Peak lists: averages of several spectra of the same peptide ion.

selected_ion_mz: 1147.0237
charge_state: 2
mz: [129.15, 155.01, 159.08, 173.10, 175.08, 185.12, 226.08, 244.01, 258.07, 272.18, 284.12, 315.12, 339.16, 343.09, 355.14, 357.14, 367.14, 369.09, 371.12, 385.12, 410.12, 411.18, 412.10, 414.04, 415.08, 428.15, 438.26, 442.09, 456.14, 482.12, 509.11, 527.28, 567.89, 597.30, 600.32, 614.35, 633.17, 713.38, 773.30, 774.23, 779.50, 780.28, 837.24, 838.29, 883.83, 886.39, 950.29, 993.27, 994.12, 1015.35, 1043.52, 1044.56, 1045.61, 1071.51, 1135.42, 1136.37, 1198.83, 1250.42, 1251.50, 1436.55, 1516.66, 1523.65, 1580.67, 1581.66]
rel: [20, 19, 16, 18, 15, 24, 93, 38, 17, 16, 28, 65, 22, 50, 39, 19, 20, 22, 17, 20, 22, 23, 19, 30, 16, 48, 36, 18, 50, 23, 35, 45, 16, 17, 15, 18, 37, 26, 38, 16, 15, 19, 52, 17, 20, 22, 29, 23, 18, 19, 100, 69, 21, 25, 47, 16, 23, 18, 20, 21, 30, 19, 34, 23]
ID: ATAVLAWGSGEDGQLGM(+15.99)GGNEEK
Certainty: almost certain, 99%
PTMs: oxidation on M17
Chemical formula: C95H149N27O37S
Calculated monoisotopic mass: 2292.0328 Da
Explained intensity: 58%
Bonds covered: 14 of 22
Order taken from the database: A1-T2, G10-E11, G13-Q14, G18-K23
Peak labels: {"y6": 633.17, "y7": 780.28, "y8": 837.24, "y9": 950.29, "y11": 1135.42, "y12": 1250.42, "y14": 1436.55, "y15": 1523.65, "y16": 1580.67, "y17 2+": 883.83, "b2": 173.10, "b3": 244.01, "b4": 343.09, "b5": 456.14, "b6": 527.28, "b7": 713.38, "b11": 1043.52, "y2-H2O": 258.07, "b2-H2O": 155.01, "b3-H2O": 226.08, "b5-H2O": 438.26, "a4": 315.12, "a5": 428.15, "a10": 886.39, "Imm-W": 159.08, "y8 13C": 838.29, "b11 13C": 1044.56, "y11 13C": 1136.37, "y16 13C": 1581.66}

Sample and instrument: The sample under study is from Zea mays. Fragment ions were generated by HCD. Expect fragment mass errors of up to 0.5 m/z.